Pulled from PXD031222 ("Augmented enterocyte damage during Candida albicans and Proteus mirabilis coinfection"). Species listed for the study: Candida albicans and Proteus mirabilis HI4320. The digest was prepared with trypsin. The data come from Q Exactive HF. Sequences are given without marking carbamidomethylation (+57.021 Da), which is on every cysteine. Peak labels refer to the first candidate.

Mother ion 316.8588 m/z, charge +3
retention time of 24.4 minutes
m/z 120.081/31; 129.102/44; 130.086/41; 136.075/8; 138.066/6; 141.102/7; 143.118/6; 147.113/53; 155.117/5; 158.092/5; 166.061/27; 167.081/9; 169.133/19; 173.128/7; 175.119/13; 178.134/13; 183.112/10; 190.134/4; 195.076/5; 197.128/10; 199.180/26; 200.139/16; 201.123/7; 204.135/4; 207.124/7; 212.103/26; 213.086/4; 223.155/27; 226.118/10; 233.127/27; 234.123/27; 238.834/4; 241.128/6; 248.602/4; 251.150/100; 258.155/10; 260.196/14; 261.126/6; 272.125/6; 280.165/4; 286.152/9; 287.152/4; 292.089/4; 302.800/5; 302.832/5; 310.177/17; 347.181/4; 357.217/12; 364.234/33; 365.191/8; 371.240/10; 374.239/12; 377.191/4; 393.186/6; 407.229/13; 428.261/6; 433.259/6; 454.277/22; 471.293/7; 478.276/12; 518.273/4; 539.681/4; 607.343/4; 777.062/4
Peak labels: 147.113 -> y1, 260.196 -> y2, 374.239 -> y3, 471.293 -> y4, 251.150 -> b2, 364.234 -> b3, 478.276 -> b4, 129.102 -> y1-18, 130.086 -> y1-17, 357.217 -> y3-17, 223.155 -> a2, 365.191 -> internal-HIN
Hits:
1. LHINPNIK	99%
Chemical formula: C43H73N13O11; Theoretical neutral mass: 947.5553 Da; Precursor error: -0.7 ppm; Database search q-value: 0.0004; Source protein: Thymidylate synthase (thyA, B4F2G6); Position in protein: 245-252; Residues whose order the peaks leave open: L1-H2